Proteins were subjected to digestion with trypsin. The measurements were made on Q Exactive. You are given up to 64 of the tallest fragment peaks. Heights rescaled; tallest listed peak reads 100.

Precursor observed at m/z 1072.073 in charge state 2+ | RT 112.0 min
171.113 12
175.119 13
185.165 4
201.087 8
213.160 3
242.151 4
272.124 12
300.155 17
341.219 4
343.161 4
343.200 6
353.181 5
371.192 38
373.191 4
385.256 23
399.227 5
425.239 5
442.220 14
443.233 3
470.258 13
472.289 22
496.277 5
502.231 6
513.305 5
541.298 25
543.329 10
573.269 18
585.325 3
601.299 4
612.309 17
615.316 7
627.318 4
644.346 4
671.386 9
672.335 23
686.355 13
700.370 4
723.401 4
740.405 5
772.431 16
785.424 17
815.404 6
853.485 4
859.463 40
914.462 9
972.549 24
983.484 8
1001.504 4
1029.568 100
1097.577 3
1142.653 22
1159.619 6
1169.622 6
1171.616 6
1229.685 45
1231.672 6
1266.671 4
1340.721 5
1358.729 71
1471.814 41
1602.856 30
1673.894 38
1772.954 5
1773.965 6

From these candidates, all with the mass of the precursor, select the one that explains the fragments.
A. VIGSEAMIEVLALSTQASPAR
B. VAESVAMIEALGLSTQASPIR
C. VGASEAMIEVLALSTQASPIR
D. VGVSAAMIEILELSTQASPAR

B fits best.

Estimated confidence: 98%
Marked peaks:
| m/z | ion |
|---|---|
| 175.12 | y1 |
| 385.26 | y3 |
| 472.29 | y4 |
| 543.33 | y5 |
| 671.39 | y6 |
| 772.43 | y7 |
| 859.46 | y8 |
| 972.55 | y9 |
| 1029.57 | y10 |
| 1142.65 | y11 |
| 171.11 | b2 |
| 300.16 | b3 |
| 1001.50 | b10 |
| 785.42 | y15-NH3^2 |
| 983.48 | b10-H2O |
| 1266.67 | b13-H2O |
| 242.15 | ALG internal |
| 371.19 | EALG internal |